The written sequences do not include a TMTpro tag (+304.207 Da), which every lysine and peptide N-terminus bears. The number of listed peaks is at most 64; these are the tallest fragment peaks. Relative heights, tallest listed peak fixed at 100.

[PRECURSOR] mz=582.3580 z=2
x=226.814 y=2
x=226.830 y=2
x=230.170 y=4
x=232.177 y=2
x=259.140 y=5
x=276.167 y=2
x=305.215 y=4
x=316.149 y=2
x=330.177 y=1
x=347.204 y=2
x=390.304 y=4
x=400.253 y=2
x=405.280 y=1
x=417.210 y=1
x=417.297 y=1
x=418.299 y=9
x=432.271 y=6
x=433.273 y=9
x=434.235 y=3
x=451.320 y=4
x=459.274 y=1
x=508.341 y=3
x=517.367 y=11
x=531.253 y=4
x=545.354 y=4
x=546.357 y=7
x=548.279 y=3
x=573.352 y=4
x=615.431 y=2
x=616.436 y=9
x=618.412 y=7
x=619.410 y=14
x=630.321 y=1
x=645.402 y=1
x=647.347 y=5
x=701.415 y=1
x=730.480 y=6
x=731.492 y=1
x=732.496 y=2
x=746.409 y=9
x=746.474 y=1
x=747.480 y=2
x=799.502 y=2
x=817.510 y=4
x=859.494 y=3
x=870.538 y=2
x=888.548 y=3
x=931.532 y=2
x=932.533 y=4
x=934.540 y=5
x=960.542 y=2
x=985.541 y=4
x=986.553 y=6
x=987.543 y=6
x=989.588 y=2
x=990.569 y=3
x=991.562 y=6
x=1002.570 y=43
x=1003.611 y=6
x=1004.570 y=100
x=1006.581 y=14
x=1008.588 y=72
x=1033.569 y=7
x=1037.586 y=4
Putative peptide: LVVNSATR (prob. 99%)
Chemical formula: C44[13C]7H91N13[15N]2O15 | Monoisotopic mass: 1162.6995 Da | Mass error: +1.7 ppm | Matched intensity: 20% | Precursor neutral mass: 1162.701 Da | Order not shown by the fragments: none
What each peak is:
276.167: y2
347.204: y3
434.235: y4
548.279: y5
647.347: y6
746.409: y7
418.299: b1
517.367: b2
616.436: b3
730.480: b4
817.510: b5
888.548: b6
989.588: b7
259.140: y2-17
330.177: y3-17
417.210: y4-17
531.253: y5-17
630.321: y6-17
799.502: b5-18
870.538: b6-18
390.304: a1
573.352: prec-18^2
305.215: tag ion

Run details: Protease: trypsin. These spectra were measured on Orbitrap Fusion Lumos.